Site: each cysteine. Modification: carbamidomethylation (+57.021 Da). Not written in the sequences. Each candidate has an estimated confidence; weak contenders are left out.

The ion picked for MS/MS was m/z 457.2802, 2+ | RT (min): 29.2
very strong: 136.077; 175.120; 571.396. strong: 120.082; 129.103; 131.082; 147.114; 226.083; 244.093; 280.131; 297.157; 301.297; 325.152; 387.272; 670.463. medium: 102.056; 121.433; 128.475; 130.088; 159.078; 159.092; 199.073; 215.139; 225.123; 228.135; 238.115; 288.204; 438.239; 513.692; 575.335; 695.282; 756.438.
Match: ENVLAVIR 99%
Mods: none
Elemental formula: C40H72N12O12
Calculated mass: 912.5393 Da
Precursor error: +7.2 ppm
Protein match: Cochlin (COCH, O43405)
Organism: Homo sapiens
Residues whose order the peaks leave open: E1-N2, L4-A5
Fragment assignments: y1 (175.120), y2 (288.204), y3 (387.272), y5 (571.396), y6 (670.463), b2 (244.093), b2-18 (226.083), b3-18 (325.152), b4-18 (438.239), a1 (102.056)

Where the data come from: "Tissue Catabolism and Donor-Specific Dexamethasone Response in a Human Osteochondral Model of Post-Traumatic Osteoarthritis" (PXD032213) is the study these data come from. The sample analysed here came from Homo sapiens. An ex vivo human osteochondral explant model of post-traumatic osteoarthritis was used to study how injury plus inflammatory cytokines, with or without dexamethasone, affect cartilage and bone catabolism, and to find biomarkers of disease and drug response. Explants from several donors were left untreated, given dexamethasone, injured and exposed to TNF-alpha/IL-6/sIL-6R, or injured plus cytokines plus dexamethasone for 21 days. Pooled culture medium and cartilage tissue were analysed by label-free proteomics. The proteins had been digested by trypsin. Spectra from Q Exactive HF-X, fragmentation method HCD.